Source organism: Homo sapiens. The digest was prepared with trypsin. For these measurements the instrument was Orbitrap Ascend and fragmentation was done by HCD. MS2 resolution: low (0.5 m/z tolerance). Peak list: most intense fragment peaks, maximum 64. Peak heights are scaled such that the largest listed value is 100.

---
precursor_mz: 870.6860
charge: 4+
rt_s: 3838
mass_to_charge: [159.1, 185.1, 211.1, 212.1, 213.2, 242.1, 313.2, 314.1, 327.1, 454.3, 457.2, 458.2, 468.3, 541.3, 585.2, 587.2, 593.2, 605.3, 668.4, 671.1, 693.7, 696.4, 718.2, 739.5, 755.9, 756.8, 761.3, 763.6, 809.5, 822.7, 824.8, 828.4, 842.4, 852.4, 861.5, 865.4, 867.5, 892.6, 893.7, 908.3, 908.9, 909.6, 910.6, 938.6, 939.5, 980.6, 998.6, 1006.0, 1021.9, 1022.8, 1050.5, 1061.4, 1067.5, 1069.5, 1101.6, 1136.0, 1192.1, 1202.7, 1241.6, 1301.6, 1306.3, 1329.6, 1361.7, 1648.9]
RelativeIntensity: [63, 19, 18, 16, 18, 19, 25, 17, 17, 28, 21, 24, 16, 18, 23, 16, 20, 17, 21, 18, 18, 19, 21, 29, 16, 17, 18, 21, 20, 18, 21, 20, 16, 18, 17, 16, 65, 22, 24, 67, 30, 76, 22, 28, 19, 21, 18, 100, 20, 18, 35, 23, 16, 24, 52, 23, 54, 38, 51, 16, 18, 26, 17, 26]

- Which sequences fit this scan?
  WSGPLSLQEVDEQPQHPLHVTYAGAAVDELGK(+8), 0.99

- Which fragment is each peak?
  * 1006.0 = y19^2
* 867.5 = y9
* 159.1 = immonium W
* 1192.1 = y22^2
* 1101.6 = y11
* 1241.6 = y23^2
* 1202.7 = y12
* 739.5 = y7
* 938.6 = y10
* 454.3 = y4
* 1648.9 = y16
* 313.2 = b3-H2O
* 893.7 = y17^2
* 824.8 = y16^2
* 668.4 = y6
* 980.6 = b9-H2O or y27^3
* 1021.9 = b18^2
* 828.4 = y23^3
* 939.5 = y10 13C
* 852.4 = b8-NH3
* 541.3 = b5
* 998.6 = b9
* 1306.3 = y24^2
* 756.8 = y21^3
* 1301.6 = y13